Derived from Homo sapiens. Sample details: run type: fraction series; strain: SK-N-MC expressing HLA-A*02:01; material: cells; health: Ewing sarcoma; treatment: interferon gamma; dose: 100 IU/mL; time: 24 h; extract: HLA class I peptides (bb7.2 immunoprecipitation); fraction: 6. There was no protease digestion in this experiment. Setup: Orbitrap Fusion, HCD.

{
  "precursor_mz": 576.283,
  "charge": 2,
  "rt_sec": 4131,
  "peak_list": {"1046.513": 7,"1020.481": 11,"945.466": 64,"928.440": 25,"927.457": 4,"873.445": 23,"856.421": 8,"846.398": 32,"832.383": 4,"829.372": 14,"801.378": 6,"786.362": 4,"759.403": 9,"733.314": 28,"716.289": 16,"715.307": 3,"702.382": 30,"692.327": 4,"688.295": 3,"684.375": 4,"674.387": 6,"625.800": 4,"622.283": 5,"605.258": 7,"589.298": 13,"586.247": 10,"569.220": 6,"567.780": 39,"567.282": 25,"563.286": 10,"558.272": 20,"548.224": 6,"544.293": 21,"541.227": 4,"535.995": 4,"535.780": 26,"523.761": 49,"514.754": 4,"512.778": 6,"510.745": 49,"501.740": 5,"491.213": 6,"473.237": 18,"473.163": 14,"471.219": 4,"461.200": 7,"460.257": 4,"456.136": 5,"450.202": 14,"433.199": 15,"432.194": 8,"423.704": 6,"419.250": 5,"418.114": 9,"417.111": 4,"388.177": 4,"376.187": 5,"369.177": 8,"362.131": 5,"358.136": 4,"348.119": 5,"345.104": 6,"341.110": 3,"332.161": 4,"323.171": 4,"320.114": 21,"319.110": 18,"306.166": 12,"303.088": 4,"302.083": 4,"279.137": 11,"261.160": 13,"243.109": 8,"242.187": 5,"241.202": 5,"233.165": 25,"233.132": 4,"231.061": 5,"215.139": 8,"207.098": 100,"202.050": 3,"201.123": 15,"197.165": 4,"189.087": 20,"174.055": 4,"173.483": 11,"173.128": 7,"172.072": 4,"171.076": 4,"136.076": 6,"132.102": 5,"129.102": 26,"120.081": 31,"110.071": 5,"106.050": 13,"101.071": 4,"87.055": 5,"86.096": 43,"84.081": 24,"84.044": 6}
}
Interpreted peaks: 106.05 [y1 +S], 207.10 [y2 +T], 306.17 [y3 +V], 419.25 [y4 +I], 261.16 [b2 +FL], 376.19 [b3 +D], 491.21 [b4 +D], 605.26 [b5 +N], 733.31 [b6 +Q], 846.40 [b7 +I], 945.47 [b8 +V], 1046.51 [b9 +T], 189.09 [y2-H2O], 715.31 [b6-H2O], 716.29 [b6-NH3], 829.37 [b7-NH3], 927.46 [b8-H2O], 928.44 [b8-NH3], 233.17 [a2], 567.28 [prec-H2O^2+], 173.13 [int(VT-CO)], 201.12 [int(VT)], 231.06 [int(DD)], 243.11 [int(NQ)], 345.10 [int(DDN)], 358.14 [int(DNQ)], 471.22 [int(DNQI)], 473.16 [int(DDNQ)], 84.04 [imm(Q-NH3)], 86.10 [imm(L/I)], 87.06 [imm(N)], 101.07 [imm(Q)], 120.08 [imm(F)]
Best match: FLDDNQIVTS (secure)
Modifications: none; Molecular formula: C50H78N12O19; Calculated monoisotopic mass: 1150.5506 Da; Intensity explained: 45%; Backbone bonds with an ion: 8 of 9; Protein's organism: Homo sapiens